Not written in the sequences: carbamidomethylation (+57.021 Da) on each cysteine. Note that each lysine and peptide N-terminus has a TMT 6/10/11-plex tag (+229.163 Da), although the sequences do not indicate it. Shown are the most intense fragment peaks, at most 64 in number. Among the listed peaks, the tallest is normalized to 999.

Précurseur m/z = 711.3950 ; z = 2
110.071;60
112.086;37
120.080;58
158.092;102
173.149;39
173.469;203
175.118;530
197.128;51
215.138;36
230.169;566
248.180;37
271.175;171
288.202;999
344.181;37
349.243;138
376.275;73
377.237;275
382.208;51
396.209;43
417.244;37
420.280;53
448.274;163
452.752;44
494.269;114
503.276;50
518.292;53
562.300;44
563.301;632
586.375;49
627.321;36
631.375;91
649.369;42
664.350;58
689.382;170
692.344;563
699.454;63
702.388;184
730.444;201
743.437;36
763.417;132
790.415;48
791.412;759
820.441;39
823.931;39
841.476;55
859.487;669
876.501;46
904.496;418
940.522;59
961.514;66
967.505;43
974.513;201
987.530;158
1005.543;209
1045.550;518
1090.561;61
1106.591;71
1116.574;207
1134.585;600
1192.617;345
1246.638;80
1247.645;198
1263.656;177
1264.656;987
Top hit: FADEVLTELR
Confidence in the match: 99%
Modifications: only the fixed ones | Precursor mass error: -0.7 ppm | Share of listed intensity explained: 73% | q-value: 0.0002 | Protein match: Uncharacterized protein (CTHT_0000880, G0RYX1) | Location: 481-490 | Species: Chaetomium thermophilum | Observed mass: 1420.775 Da
Fragment annotation:
110.071;60 "?"
112.086;37 "Imm-R-NH3"
120.080;58 "Imm-F"
158.092;102 "y1-NH3+"
173.149;39 "?"
173.469;203 "?"
175.118;530 "y1+"
197.128;51 "internal LT-H2O"
215.138;36 "internal LT"
230.169;566 "tag ion"
248.180;37 "?"
271.175;171 "y2-NH3+"
288.202;999 "y2+"
344.181;37 "internal LTE"
349.243;138 "a1+"
376.275;73 "?"
377.237;275 "b1+"
382.208;51 "?"
396.209;43 "?"
417.244;37 "y3+"
420.280;53 "a2+"
448.274;163 "b2+"
452.752;44 "?"
494.269;114 "?"
503.276;50 "?"
518.292;53 "y4+"
562.300;44 "?"
563.301;632 "b3+"
586.375;49 "?"
627.321;36 "?"
631.375;91 "y5+"
649.369;42 "?"
664.350;58 "a4+"
689.382;170 "?"
692.344;563 "b4+"
699.454;63 "?"
702.388;184 "prec-H2O++"
730.444;201 "y6+"
743.437;36 "?"
763.417;132 "a5+"
790.415;48 "?"
791.412;759 "b5+"
820.441;39 "?"
823.931;39 "?"
841.476;55 "y7-H2O+"
859.487;669 "y7+"
876.501;46 "a6+"
904.496;418 "b6+"
940.522;59 "?"
961.514;66 "?"
967.505;43 "?"
974.513;201 "y8+"
987.530;158 "b7-H2O+"
1005.543;209 "b7+"
1045.550;518 "y9+"
1090.561;61 "?"
1106.591;71 "a8+"
1116.574;207 "b8-H2O+"
1134.585;600 "b8+"
1192.617;345 "?"
1246.638;80 "?"
1247.645;198 "?"
1263.656;177 "?"
1264.656;987 "?"

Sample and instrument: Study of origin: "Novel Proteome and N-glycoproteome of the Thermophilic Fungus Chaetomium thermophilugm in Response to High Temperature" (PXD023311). Origin (species): Thermochaetoides thermophila. The sample: strain: CGMCC 3.17990; material: mycelium; medium: CCM medium; time: 3 days growth; temperature: 30, 50 and 55 °C mixed in one TMT set; fraction: 10. The protease used was trypsin. Tandem mass spectra were obtained on Q Exactive Plus by means of HCD fragmentation.